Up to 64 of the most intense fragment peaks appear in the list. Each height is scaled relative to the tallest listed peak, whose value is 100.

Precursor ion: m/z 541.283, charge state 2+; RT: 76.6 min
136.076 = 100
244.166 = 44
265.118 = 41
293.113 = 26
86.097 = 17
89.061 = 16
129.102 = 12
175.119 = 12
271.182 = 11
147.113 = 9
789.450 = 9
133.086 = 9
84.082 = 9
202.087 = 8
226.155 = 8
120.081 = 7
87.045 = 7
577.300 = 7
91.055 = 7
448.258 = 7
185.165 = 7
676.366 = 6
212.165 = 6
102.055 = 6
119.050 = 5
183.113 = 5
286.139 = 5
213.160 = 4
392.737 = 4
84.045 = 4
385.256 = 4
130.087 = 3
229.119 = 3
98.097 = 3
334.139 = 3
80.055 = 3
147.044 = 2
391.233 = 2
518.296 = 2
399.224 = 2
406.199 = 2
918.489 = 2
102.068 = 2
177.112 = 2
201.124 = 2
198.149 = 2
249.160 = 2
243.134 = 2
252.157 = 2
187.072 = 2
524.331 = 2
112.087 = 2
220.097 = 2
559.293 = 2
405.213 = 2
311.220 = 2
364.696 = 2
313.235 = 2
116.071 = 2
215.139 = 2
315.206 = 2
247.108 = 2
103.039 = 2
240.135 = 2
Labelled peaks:
147.113 → y1+ +K
244.166 → y2+ +P
391.233 → y3+ +F
448.258 → y4+ +G
577.300 → y5+ +E
676.366 → y6+ +V
789.450 → y7+ +L
918.489 → y8+ +E
293.113 → b2+ +YE
406.199 → b3+ +L
129.102 → y1-H2O+
130.087 → y1-NH3+
226.155 → y2-H2O+
559.293 → y5-H2O+
265.118 → a2+
185.165 → int(LV-CO)
187.072 → int(EG)
201.124 → int(VE-CO)
213.160 → int(LV)
215.139 → int(EL-CO)
229.119 → int(VE)
243.134 → int(EL)
286.139 → int(VEG)
334.139 → int(EGF)
399.224 → int(LVEG)
84.045 → immonium E-H2O
84.082 → immonium K-NH3
86.097 → immonium L/I
102.055 → immonium E
120.081 → immonium F
136.076 → immonium Y
Top hit: YELVEGFPK (almost certain)
Intensity explained: 72%
Observed mass: 1080.551 Da
Residues the ladder does not order: none

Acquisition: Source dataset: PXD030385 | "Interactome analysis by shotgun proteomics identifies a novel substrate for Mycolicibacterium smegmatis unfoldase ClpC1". Source organism: Mycolicibacterium smegmatis MC2 155. The sample: strain: MC2155; treatment: anti-FLAG co-immunoprecipitation. The peptides come from proteins digested with trypsin. For these measurements the instrument was Q Exactive.